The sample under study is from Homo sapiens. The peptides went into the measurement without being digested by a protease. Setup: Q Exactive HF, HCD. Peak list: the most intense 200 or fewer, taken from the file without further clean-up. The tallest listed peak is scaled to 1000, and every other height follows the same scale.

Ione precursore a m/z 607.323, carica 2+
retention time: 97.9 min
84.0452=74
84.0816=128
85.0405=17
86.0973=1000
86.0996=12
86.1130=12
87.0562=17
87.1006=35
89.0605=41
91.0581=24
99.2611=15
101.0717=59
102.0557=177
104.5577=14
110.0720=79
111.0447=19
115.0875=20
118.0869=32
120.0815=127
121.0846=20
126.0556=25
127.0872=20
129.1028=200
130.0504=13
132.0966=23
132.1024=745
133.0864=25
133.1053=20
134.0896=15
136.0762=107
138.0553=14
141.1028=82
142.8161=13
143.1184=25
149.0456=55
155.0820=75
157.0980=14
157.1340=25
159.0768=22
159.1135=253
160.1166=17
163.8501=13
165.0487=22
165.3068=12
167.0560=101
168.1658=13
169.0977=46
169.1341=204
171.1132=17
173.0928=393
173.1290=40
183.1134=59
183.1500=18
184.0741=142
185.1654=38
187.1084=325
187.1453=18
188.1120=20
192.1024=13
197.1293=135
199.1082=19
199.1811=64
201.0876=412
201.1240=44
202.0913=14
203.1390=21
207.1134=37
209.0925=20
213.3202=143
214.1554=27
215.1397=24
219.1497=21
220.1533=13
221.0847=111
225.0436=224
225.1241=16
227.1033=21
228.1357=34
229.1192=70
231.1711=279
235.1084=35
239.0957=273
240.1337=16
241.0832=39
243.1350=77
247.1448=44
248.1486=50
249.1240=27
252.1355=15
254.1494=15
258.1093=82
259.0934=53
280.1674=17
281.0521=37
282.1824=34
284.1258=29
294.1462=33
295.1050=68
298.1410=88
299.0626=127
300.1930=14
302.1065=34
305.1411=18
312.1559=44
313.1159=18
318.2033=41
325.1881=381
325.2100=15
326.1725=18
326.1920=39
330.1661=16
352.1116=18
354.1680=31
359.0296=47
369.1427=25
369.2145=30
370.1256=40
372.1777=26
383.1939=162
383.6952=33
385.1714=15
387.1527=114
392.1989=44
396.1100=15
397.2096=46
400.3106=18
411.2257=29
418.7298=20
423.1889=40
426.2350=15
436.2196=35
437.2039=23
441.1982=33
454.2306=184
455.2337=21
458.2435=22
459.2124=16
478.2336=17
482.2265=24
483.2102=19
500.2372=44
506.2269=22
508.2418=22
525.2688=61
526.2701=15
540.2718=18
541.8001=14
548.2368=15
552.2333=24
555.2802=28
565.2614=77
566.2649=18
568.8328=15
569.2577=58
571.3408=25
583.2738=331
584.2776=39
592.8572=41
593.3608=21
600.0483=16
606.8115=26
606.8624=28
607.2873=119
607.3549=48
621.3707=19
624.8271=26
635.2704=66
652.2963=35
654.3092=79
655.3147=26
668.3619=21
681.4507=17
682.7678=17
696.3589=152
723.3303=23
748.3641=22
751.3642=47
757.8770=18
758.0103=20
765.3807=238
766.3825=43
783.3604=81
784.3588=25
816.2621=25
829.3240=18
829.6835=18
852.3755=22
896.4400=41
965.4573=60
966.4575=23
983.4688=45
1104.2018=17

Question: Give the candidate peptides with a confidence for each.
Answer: AEPVQEELSVL (very strong, 99%)

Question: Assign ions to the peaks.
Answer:
| m/z | ion |
|---|---|
| 132.10 | y_1 |
| 231.17 | y_2 |
| 318.20 | y_3 |
| 201.09 | b_2 |
| 298.14 | b_3 |
| 397.21 | b_4 |
| 525.27 | b_5 |
| 654.31 | b_6 |
| 783.36 | b_7 |
| 896.44 | b_8 |
| 983.47 | b_9 |
| 300.19 | y_3-H2O |
| 508.24 | b_5-NH3 |
| 965.46 | b_9-H2O |
| 173.09 | a_2 |
| 369.21 | a_4 |
| 312.16 | ELS-H2O internal |
| 325.19 | PVQ internal |
| 326.17 | EPV internal |
| 330.17 | ELS internal |
| 354.17 | EEL-H2O internal |
| 369.14 | QEE-H2O internal |
| 372.18 | EEL internal |
| 387.15 | QEE internal |
| 454.23 | EPVQ internal |
| 459.21 | EELS internal |
| 500.24 | QEEL internal |
| 583.27 | PVQEE internal |
| 696.36 | PVQEEL internal |
| 84.05 | imm(E-H2O) |
| 86.10 | imm(L/I) |
| 101.07 | imm(Q) |
| 102.06 | imm(E) |
| 133.11 | y_1 13C |
| 202.09 | b_2 13C |
| 326.19 | PVQ internal 13C |
| 455.23 | EPVQ internal 13C |
| 526.27 | b_5 13C |
| 584.28 | PVQEE internal 13C |
| 655.31 | b_6 13C |
| 784.36 | b_7 13C |
| 966.46 | b_9-H2O 13C |

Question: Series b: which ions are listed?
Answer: b2, b3, b4, b5, b6, b7, b8 and b9.

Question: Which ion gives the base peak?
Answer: What appears at m/z 86.0973 is imm(L/I), namely the immonium ion of leucine or isoleucine.

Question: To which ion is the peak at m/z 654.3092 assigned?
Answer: The annotation at m/z 654.3092 is b_6, which stands for the first 6 residues (AEPVQE), charge 1+.

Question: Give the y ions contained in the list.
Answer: y1, y2 and y3.